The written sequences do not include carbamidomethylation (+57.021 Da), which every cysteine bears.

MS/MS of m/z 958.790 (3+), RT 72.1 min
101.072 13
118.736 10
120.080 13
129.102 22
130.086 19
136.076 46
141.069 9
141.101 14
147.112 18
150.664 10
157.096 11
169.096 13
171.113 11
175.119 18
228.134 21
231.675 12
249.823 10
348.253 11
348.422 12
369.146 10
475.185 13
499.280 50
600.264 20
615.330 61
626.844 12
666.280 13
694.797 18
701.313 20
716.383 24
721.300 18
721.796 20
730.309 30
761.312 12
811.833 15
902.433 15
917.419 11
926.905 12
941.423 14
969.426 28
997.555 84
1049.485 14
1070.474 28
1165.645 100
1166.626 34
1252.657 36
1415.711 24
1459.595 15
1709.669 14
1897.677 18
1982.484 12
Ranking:
* RVGDGDTGPNTGGM(ox)GAYSPAPALTPELEK, probability 90%
Theoretical neutral mass: 2873.3502 Da; Explained intensity: 71%; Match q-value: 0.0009; Neutral mass: 2873.348 Da; Order not shown by the fragments: R1-D6, G8-N10, G12-M14, P19-A20, P21-L23, P25-E28
Explained peaks:
147.112	y1
615.330	y5
716.383	y6
997.555	y9
499.280	y9++
1165.645	y11
1252.657	y12
626.844	y12++
1415.711	y13
600.264	b6
701.313	b7
969.426	b10
1070.474	b11
666.280	b14++
694.797	b15++
1459.595	b16
730.309	b16++
811.833	b17++
129.102	y1-H2O
130.086	y1-NH3
120.080	b2-NH3++
721.300	b16-H2O++
721.796	b16-NH3++
141.101	PA-CO internal
157.096	VG internal
169.096	PA internal
136.076	Imm-Y

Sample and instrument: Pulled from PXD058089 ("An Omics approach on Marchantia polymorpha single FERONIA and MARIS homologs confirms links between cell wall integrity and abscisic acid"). The sample comes from Marchantia polymorpha. Sample conditions: run type: fraction series; material: thallus with rhizoids; pooled conditions: Tak-1, Tak-2, Mpfer-1, Mpmri-1; extract: strong cation exchange fractionation; fraction: SCX fraction 5. The digesting enzyme was trypsin. The instrument in this experiment was Q Exactive Plus; ions were fragmented by HCD.